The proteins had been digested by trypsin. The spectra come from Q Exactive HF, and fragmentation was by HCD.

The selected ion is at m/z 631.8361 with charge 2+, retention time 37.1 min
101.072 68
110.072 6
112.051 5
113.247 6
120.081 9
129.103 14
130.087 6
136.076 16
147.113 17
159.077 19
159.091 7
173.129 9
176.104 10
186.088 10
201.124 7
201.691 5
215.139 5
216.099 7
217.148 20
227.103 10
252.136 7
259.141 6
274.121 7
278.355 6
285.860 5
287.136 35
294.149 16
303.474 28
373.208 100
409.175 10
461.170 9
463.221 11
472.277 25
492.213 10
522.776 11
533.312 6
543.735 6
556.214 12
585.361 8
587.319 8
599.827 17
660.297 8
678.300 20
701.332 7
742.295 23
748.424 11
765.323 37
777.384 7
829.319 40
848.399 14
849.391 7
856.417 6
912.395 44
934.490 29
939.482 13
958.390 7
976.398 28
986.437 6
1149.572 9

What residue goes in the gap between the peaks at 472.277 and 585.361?
Taking the difference yields 113.084, in agreement with leucine or isoleucine (L/I), residue mass 113.084.

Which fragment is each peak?
Imm-Q: 101.072
y1-H2O: 129.103
y1-NH3: 130.087
Imm-Y: 136.076
y1: 147.113
a2: 173.129
b2: 201.124
y3: 373.208
int. GEYI: 463.221
y4: 472.277
y9-H2O++: 522.776
y5: 585.361
b6-H2O: 660.297
y6: 748.424
y8: 934.490
y10: 1149.572

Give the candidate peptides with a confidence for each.
LSQGEYIVPEK, 0.99